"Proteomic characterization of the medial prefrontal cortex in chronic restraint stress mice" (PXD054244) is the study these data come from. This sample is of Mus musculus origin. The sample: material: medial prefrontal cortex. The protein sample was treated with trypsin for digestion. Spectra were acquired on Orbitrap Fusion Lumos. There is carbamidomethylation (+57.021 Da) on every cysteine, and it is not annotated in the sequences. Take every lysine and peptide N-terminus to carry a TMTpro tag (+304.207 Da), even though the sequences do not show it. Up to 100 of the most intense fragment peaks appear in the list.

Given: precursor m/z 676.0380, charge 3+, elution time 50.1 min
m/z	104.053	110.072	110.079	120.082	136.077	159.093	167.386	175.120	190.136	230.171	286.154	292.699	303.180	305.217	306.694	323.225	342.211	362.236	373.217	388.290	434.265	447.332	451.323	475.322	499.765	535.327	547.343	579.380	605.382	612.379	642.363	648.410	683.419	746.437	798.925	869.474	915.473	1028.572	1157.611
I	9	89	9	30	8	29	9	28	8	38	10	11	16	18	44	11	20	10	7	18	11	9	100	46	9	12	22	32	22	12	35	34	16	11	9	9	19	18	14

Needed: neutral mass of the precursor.
Mass (neutral) 2025.092 Da, computed as (m/z − 1.00728) × 3.

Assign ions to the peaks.
175.120 -> y1 +R, 303.180 -> y2 +Q, 642.363 -> y5 +PLE, 915.473 -> y7 +SW, 1028.572 -> y8 +I, 1157.611 -> y9 +E, 362.236 -> b1 +G, 475.322 -> b2 +L, 612.379 -> b3 +H, 306.694 -> b3²⁺, 683.419 -> b4 +A, 342.211 -> b4²⁺, 499.765 -> b6²⁺ +WE, 286.154 -> y2-NH3, 447.332 -> a2, 110.072 -> imm. H, 159.093 -> imm. W, 305.217 -> intact tag

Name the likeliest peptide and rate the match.
GLHAWEISWPLEQR
Match confidence: very high
Lower-ranked matches: none

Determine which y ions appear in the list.
y1, y2, y5, y7, y8 and y9.

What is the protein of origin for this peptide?
SPRY domain-containing SOCS box protein 2 (Spsb2, O88838), residues 87 to 100.

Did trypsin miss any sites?
It has none.